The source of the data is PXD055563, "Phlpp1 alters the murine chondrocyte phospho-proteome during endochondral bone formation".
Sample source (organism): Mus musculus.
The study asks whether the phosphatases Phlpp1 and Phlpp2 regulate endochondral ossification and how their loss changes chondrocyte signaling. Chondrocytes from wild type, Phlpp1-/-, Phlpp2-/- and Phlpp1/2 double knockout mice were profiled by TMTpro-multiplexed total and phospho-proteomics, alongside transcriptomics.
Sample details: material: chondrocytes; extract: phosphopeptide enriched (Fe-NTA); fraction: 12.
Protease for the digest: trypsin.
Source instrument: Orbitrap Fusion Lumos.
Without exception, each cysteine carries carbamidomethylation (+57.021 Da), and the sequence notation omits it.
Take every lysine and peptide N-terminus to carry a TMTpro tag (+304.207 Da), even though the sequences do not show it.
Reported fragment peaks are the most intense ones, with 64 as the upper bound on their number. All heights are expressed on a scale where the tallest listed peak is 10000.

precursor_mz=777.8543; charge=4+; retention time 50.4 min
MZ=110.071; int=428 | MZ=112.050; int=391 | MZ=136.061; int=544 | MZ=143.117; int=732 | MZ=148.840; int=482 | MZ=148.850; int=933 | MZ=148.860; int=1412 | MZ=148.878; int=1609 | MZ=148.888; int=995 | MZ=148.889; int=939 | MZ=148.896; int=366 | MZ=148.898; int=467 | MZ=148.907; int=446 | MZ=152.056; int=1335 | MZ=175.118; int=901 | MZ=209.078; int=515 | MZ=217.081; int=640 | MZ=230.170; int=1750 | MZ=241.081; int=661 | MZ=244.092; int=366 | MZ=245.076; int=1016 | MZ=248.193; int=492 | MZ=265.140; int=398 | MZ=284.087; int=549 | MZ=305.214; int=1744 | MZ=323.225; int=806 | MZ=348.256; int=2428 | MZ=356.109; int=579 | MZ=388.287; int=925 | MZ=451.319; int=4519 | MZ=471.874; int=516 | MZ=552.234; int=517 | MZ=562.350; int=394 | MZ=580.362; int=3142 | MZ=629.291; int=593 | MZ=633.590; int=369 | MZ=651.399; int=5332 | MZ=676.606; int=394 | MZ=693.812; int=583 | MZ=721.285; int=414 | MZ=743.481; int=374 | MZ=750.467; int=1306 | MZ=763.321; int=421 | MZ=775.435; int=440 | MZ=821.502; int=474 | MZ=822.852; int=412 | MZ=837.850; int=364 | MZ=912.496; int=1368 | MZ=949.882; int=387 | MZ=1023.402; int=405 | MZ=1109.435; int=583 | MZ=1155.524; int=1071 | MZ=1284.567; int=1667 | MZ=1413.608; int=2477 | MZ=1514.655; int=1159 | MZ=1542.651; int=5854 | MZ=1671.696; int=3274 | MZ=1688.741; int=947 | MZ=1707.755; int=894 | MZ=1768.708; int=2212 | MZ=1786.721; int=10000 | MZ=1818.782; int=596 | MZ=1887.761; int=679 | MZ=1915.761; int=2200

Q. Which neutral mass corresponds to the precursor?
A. Taking the proton mass 1.00728 off the m/z and then multiplying by 4 gives 3107.388 Da.

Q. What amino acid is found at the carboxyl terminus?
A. Lysine (K).

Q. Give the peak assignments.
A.
y(1) +K	451.32
y(2) +E	580.36
y(3) +A	651.40
y(4) +V	750.47
y(5) +A	821.50
b(4)	775.44
b(5) +H	912.50
b(6) +Y(ph)	1155.52
b(7) +E	1284.57
b(8) +E	1413.61
b(8) 3+	471.87
b(9) +E	1542.65
b(10) +E	1671.70
b(11) +D	1786.72
b(12) +E	1915.76
y(2)-H2O	562.35
b(9)-NH3 2+	763.32
b(11)-H2O	1768.71
a(9)	1514.66
a(12)	1887.76
internal ED-CO	217.08
internal DGA	244.09
internal ED	245.08
imm H	110.07
tag ion	305.21

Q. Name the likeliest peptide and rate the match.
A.
- GRQEHY(ph)EEEEDEEDGAAVAEK	very strong, 99%

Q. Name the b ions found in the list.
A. b4, b5, b6, b7, b8, b9, b10, b11 and b12.

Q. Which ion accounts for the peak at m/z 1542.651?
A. The signal at m/z 1542.651 corresponds to b(9), namely the first 9 residues (GRQEHYEEE), charge 1+.